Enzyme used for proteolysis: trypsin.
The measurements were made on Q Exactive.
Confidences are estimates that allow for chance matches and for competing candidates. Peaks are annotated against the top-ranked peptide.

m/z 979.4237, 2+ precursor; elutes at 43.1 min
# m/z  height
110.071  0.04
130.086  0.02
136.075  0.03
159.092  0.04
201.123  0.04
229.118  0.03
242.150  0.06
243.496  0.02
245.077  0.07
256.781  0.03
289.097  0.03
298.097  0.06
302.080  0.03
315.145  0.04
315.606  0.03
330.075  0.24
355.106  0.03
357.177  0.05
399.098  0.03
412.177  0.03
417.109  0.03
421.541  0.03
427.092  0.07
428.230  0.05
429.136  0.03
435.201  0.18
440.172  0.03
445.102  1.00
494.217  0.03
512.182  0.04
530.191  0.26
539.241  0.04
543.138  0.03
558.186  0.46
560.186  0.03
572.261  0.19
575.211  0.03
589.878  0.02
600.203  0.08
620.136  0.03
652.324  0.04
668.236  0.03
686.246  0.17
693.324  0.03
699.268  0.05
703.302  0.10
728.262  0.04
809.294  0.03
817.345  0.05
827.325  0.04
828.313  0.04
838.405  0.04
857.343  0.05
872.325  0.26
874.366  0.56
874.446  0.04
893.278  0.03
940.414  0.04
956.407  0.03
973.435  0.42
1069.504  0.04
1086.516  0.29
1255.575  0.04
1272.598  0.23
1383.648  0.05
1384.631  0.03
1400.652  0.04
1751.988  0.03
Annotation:
mz,ion
435.20,y_3
572.26,y_4
703.30,y_5
817.35,y_6
874.37,y_7
973.44,y_8
1086.52,y_9
1272.60,y_10
1400.65,y_11
330.08,b_3
445.10,b_4
558.19,b_5
686.25,b_6
872.33,b_7
130.09,y_1-NH3
857.34,y_7-NH3
956.41,y_8-NH3
1255.58,y_10-NH3
427.09,b_4-H2O
668.24,b_6-H2O
302.08,a_3
417.11,a_4
530.19,a_5
201.12,int(DL-CO)
229.12,int(DL)
242.15,int(LQ)
245.08,int(ED)
289.10,int(C(cam)Q)
298.10,int(HC(cam))
315.15,int(QW)
357.18,int(DLQ)
428.23,int(LQW)
429.14,int(MHC(cam))
440.17,int(GNMH)
110.07,immonium H
159.09,immonium W
Ranking: {"C(pyrocam)GEDLQWLVGNMHC(cam)QK": "70%"}